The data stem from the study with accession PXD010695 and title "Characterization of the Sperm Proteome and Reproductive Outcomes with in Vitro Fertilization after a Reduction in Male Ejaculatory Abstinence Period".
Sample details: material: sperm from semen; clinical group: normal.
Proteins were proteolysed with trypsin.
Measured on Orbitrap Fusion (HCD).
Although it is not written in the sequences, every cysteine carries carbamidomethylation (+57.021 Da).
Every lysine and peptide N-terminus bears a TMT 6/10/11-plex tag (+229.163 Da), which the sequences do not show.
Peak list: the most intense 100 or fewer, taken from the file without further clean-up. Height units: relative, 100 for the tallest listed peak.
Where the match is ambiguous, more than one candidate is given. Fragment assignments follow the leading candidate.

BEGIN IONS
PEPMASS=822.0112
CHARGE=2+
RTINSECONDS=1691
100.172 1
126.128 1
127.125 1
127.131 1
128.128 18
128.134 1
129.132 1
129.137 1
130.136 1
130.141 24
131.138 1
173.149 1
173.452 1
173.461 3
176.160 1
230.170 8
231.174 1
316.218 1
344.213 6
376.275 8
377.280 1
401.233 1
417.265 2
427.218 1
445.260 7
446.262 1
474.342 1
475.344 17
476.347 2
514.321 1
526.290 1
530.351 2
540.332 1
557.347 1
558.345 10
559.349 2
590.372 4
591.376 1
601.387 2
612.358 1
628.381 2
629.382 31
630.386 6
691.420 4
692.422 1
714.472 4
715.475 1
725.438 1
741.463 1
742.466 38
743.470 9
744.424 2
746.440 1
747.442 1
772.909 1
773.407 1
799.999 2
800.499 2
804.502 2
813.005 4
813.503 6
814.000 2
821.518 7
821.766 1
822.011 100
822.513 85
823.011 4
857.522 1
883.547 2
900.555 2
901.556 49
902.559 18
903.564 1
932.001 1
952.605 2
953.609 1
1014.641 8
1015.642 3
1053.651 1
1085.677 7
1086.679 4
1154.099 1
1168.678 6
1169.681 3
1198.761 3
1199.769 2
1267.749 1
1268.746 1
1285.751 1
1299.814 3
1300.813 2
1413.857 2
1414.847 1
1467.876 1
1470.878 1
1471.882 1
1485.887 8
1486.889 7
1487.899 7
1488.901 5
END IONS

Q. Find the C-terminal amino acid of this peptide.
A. Lysine, i.e. K.

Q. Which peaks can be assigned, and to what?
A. 376.275 [y1] | 475.344 [y2] | 590.372 [y3] | 691.420 [y4] | 804.502 [y5] | 901.556 [y6] | 1014.641 [y7] | 1085.677 [y8] | 1198.761 [y9] | 1299.814 [y10] | 344.213 [b1] | 445.260 [b2] | 558.345 [b3] | 629.382 [b4] | 742.466 [b5] | 952.605 [b7] | 1053.651 [b8] | 1168.678 [b9] | 1267.749 [b10] | 883.547 [y6-H2O] | 540.332 [b3-H2O] | 612.358 [b4-NH3] | 725.438 [b5-NH3] | 316.218 [a1] | 417.265 [a2] | 530.351 [a3] | 601.387 [a4] | 714.472 [a5] | 813.005 [precursor-H2O^2] | 813.503 [precursor-NH3^2] | 822.011 [precursor^2] | 427.218 [int. PLTD] | 526.290 [int. PLTDV] | 230.170 [tag ion] | 126.128 [reporter] | 127.125 [reporter] | 127.131 [reporter] | 128.128 [reporter] | 128.134 [reporter] | 129.132 [reporter] | 129.137 [reporter] | 130.136 [reporter] | 130.141 [reporter] | 131.138 [reporter] | 231.174 [tag ion M+1] | 377.280 [y1 M+1] | 446.262 [b2 M+1] | 476.347 [y2 M+1] | 559.349 [b3 M+1] | 591.376 [y3 M+1] | 630.386 [b4 M+1] | 692.422 [y4 M+1] | 715.475 [a5 M+1] | 743.470 [b5 M+1] | 814.000 [precursor-NH3^2 M+1] | 822.513 [precursor^2 M+1] | 823.011 [precursor^2 M+2] | 902.559 [y6 M+1] | 903.564 [y6 M+2] | 953.609 [b7 M+1] | 1015.642 [y7 M+1] | 1086.679 [y8 M+1] | 1169.681 [b9 M+1] | 1199.769 [y9 M+1] | 1268.746 [b10 M+1] | 1300.813 [y10 M+1]

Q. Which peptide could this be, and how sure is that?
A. NTLAIPLTDVK
Assignment confidence: very strong, 99%
Other possibilities: none close

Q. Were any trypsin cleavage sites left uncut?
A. No, none.

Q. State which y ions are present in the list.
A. y1, y2, y3, y4, y5, y6, y7, y8, y9 and y10.

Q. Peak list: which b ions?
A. b1, b2, b3, b4, b5, b7, b8, b9 and b10.